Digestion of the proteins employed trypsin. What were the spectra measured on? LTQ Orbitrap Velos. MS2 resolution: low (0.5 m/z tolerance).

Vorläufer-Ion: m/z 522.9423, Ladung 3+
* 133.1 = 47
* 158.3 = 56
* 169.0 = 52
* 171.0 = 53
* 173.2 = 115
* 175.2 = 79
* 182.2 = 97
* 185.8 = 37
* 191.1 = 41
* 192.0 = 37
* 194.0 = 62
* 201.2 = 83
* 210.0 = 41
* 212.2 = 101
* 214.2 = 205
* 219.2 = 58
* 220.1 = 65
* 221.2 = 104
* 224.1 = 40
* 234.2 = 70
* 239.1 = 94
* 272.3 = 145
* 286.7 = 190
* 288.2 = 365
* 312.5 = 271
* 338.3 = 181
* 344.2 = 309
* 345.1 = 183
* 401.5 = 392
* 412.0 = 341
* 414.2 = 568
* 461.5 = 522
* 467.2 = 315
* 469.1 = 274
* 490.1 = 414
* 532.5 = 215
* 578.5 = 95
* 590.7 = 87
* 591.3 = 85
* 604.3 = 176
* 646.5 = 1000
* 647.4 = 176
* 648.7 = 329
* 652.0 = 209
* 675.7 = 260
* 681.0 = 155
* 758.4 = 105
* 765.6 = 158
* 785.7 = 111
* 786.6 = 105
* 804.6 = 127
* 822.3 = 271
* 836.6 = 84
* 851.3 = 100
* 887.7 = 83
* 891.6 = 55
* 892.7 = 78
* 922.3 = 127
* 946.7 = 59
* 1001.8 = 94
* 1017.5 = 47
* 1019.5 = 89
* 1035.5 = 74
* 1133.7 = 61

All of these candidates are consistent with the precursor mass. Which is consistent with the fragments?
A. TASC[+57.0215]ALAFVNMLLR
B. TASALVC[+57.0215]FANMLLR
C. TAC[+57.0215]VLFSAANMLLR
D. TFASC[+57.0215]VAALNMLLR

It is A, TASC[+57.0215]ALAFVNMLLR. Tally of matched b and y ions: 12 for A, 8 for B, 8 for C and 7 for D.

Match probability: 99%
Fragment annotation: y5 (646.5), b9(2+) (461.5), y3 (401.5), y2 (288.2), b8(2+) (412.0), b8 (822.3), y4 (532.5), b7(2+) (338.3), b6 (604.3), y5 13C (647.4), b2 (173.2), y3(2+) (201.2), y1 (175.2), y7 (892.7), b10 (1035.5), y8-NH3 (946.7), y1-NH3 (158.3), b10-H2O (1017.5)